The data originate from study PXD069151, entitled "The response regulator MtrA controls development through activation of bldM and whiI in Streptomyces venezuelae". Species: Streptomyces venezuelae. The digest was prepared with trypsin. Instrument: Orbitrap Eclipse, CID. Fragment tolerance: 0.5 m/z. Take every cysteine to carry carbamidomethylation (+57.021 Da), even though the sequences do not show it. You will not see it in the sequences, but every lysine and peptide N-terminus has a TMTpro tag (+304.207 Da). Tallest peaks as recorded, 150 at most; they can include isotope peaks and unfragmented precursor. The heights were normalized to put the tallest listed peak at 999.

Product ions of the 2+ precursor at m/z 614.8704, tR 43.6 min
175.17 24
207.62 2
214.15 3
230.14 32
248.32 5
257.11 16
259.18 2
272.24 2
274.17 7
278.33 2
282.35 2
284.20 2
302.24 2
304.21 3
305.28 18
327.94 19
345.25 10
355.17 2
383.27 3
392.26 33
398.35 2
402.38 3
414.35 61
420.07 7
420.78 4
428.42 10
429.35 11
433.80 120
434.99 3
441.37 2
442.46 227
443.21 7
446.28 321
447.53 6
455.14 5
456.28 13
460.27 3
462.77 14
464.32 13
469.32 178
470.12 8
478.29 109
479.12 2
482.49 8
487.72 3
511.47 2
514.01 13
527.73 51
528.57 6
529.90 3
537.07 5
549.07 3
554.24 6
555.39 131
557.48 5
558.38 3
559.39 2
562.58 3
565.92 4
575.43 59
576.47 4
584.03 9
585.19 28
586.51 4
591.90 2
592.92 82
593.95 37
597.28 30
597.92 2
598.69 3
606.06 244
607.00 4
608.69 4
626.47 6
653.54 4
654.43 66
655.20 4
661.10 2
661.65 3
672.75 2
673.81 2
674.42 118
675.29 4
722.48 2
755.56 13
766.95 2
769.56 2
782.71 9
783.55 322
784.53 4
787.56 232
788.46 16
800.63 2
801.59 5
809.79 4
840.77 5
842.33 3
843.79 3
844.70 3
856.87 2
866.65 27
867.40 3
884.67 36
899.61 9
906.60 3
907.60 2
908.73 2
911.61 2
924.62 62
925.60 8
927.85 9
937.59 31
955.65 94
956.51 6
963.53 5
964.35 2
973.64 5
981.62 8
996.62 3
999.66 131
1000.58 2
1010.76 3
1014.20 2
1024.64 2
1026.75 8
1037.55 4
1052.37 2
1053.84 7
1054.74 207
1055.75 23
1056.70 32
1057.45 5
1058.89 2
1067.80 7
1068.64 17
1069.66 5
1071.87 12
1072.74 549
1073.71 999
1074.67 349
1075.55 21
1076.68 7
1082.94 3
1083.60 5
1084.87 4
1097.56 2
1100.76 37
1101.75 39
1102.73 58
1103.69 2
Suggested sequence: HLVETAVR
Probability correct: 99%
Formula: C48[13C]7H94N14[15N]2O15 | Calculated monoisotopic mass: 1227.7260 Da | Precursor mass error: +0.2 ppm | Bond coverage: 7 of 7 | Organism: Streptomyces venezuelae | Measured neutral mass: 1227.726 Da
Peak identities: 783.55 (b4+) | 446.28 (y4+) | 606.06 (precursor-H2O++) | 787.56 (y7+) | 442.46 (b1+) | 1054.74 (b7+) | 469.32 (b6-H2O++) | 555.39 (b2+) | 433.80 (b5-H2O++) | 674.42 (y6+) | 478.29 (b6++) | 955.65 (b6+) | 654.43 (b3+) | 414.35 (a1+) | 575.43 (y5+) | 884.67 (b5+) | 937.59 (b6-H2O+) | 866.65 (b5-H2O+) | 175.17 (y1+) | 1055.75 (b7+ M+1) | 788.46 (y7+ M+1) | 956.51 (b6+ M+1) | 675.29 (y6+ M+1) | 784.53 (b4+ M+1) | 576.47 (y5+ M+1)